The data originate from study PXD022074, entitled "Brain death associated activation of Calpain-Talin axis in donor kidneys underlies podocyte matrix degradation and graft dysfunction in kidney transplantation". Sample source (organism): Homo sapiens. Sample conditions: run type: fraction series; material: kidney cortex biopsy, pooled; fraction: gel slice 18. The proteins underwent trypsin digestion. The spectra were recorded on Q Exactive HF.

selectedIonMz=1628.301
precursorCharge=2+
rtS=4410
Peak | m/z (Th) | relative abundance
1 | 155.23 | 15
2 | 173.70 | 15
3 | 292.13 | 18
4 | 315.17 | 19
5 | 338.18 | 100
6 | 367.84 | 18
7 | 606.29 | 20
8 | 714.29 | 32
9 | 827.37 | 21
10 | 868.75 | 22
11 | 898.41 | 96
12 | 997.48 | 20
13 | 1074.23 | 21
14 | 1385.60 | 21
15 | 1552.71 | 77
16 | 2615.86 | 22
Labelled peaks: 338.18 [y2 +YR] | 714.29 [y5 +TC[Carbamidomethyl]D] | 827.37 [y6 +L] | 898.41 [y7 +A] | 997.48 [y8 +V] | 1552.71 [y14] | 606.29 [b5] | 292.13 [YQ internal]
Potential peptides:
#1 LYQSNLVLVSAINGAC[Carbamidomethyl]PAGGC[Carbamidomethyl]LVALTC[Carbamidomethyl]DYR (0.60)
Neutral mass: 3254.587 Da